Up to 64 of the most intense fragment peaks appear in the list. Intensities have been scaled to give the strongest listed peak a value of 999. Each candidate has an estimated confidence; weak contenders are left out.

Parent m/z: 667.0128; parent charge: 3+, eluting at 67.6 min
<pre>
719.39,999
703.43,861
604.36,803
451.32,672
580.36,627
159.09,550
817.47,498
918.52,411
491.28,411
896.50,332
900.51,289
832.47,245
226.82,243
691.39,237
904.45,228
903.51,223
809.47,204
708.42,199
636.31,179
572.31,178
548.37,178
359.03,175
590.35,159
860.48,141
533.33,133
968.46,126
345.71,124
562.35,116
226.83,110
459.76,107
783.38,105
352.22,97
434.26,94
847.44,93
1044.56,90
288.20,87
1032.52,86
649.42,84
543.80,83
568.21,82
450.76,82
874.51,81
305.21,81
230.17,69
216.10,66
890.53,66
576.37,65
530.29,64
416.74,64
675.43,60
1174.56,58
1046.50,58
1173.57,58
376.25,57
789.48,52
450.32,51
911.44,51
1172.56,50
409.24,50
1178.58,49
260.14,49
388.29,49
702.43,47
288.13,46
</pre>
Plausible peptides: {"(tmtpro)-EVGELAQGGAFGSIM(ox)GR": "99%"}
PTMs: a TMTpro tag on the N-terminus and oxidation on M15
Calculated monoisotopic mass: 1998.0165 Da
Mass error: +0.0 ppm
Bonds covered: 10 of 16
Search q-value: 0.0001
Organism: Bdellovibrio bacteriovorus
Peak annotations:
cleaved tag: 305.21
b1: 434.26
b2: 533.33
a3: 562.35
y6-CH4SO: 572.31
b3: 590.35
y6: 636.31
a4: 691.39
b4: 719.39
y7: 783.38
b5: 832.47
y9-CH4SO: 847.44
b6: 903.51
y9: 911.44
y10: 968.46
y11-CH4SO: 1032.52
Probable second peptide in the scan: (tmtpro)-ADLVNTWSTQEK(tmtpro) [z=3] - y1 451.32, b2 491.28, y2 580.36, b3 604.36, b4 703.43, y3 708.42, y4 809.47, b5 817.47, y5 896.50, b6 918.52

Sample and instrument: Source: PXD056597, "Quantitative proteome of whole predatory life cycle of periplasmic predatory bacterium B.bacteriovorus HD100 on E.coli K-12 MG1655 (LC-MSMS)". In terms of species, the sample is from Bdellovibrio bacteriovorus HD100. The sample: strain: HD100 and K-12 MG1655; material: cell pellet; genotype: wild type; medium: Ca/HEPES buffer. Cleaved with trypsin. Measurements were performed with Orbitrap Fusion Lumos as the instrument.